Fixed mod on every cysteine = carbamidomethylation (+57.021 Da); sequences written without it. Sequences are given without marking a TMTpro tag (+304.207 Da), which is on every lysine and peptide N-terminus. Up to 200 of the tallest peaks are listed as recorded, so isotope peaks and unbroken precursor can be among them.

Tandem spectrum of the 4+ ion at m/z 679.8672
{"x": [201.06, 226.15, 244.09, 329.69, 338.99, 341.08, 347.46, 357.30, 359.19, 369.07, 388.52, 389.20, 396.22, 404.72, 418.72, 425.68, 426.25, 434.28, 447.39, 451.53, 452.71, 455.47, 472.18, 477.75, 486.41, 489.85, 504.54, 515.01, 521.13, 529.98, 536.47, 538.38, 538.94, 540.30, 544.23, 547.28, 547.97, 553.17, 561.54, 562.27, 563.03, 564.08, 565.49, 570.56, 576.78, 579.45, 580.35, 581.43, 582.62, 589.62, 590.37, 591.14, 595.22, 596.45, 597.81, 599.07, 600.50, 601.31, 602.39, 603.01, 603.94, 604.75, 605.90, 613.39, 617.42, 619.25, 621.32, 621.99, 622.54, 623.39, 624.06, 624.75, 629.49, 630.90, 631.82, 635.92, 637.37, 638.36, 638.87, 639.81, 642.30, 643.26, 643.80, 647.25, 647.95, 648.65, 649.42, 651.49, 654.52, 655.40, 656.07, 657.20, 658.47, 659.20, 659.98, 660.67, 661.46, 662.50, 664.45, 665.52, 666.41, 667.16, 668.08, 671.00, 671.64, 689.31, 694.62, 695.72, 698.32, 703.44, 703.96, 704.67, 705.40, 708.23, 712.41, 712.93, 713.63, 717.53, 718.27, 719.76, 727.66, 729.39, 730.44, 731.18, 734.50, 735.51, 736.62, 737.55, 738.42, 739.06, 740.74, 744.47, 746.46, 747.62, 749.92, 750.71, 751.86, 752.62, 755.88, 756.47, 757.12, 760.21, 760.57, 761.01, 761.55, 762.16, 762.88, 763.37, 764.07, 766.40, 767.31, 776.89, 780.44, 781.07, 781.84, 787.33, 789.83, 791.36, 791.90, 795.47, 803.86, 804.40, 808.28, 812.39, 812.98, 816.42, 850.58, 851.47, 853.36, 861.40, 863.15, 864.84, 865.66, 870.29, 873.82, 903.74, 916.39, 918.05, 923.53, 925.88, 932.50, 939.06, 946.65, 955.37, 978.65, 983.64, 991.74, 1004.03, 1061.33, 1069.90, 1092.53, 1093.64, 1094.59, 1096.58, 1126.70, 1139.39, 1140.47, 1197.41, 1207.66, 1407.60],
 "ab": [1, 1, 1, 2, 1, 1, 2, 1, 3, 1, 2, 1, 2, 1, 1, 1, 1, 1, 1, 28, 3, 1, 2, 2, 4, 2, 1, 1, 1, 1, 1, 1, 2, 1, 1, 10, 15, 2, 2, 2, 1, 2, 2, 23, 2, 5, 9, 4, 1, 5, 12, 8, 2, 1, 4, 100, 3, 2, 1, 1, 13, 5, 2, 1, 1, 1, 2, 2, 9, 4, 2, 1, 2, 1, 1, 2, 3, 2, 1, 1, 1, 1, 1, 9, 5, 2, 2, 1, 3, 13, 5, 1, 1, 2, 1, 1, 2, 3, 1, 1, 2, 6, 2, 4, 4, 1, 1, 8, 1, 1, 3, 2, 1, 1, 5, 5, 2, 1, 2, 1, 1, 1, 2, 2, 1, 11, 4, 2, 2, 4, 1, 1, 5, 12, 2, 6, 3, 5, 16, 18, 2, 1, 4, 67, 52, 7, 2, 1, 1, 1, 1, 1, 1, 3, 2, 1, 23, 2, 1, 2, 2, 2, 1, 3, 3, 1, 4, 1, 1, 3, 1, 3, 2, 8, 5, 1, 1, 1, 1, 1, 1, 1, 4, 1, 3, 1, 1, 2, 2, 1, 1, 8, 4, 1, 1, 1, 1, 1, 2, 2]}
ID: FGLLDQDLSNIGPAYDNQK
Probability correct: 99%
Not ruled out: none in contention
Molecular formula: C109[13C]14H192N26[15N]4O38; Matched intensity: 47%; Protein match: Set1/Ash2 histone methyltransferase complex subunit ASH2 (Ash2l, Q91X20); Position in protein: 249-267; Taxon: Mus musculus; Measured neutral mass: 2715.440 Da; Stretches of unproven order: F1-L3, P13-N17
Peak identities:
599.07: y8^2+
761.01: b11^2+
451.53: y1
789.83: b12^2+
570.56: y7^2+
755.88: y11^2+
655.40: y9^2+
603.94: b8^2+
735.51: b4
547.28: b7^2+
622.54: b3
647.25: b9^2+ or y9-17^2+
695.72: b10-18^2+
870.29: y13^2+
1093.64: b7
712.41: y10^2+
579.45: y2
623.39: b3 M+1
850.58: b5
736.62: b4 M+1
1094.59: b7 M+1
452.71: y1 M+1
978.65: b6
851.47: b5 M+1

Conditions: Origin (species): Mus musculus. Sample details: material: retina; mixed conditions: nine mouse strains at 4, 12 and 18 months, both sexes, plus pooled carrier channel. The protease here was trypsin. Recorded with CID fragmentation (instrument: Orbitrap Eclipse). Fragment m/z values are accurate only to about 0.5.